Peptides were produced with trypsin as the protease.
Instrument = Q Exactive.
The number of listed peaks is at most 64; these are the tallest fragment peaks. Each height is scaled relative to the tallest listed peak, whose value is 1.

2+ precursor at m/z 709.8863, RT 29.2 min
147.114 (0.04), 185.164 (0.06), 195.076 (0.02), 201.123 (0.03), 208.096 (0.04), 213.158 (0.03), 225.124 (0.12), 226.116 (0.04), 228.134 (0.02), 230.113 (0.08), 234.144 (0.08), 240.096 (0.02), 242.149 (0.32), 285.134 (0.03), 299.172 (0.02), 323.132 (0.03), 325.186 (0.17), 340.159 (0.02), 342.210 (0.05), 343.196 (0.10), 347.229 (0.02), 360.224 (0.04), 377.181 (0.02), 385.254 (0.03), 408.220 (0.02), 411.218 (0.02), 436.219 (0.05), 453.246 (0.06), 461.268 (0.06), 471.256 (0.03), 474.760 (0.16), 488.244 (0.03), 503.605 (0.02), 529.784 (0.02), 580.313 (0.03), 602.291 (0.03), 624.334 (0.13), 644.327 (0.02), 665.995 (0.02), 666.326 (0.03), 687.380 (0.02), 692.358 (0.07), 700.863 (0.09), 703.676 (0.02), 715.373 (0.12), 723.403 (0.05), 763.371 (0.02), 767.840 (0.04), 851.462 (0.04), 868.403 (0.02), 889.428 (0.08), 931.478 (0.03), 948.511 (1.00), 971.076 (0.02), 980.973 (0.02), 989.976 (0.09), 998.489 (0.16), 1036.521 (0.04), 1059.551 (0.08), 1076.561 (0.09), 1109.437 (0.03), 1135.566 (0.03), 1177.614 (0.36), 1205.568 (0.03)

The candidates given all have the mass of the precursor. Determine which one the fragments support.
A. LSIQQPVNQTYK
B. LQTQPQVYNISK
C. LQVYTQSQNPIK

B
In terms of matched b and y ions, the counts are 3 for A, 14 for B and 3 for C.

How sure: high, 99%
Fragment matches: y1 (147.114) | internal-IS (201.123) | b2-17 (225.124) | internal-QP (226.116) | internal-QV (228.134) | internal-QT (230.113) | y2 (234.144) | b2 (242.149) | b3-18 (325.186) | b3 (343.196) | y3 (347.229) | internal-VYN (377.181) | b4-18 (453.246) | y4 (461.268) | b4 (471.256) | y8^2 (474.760) | y9-18^2 (529.784) | y10-18^2 (580.313) | internal-PQVYN (602.291) | y5 (624.334) | y11-18^2 (644.327) | internal-PQVYNI (715.373) | y6 (723.403) | y7 (851.462) | y8-17 (931.478) | y8 (948.511) | y9-17 (1059.551) | y9 (1076.561) | y10 (1177.614)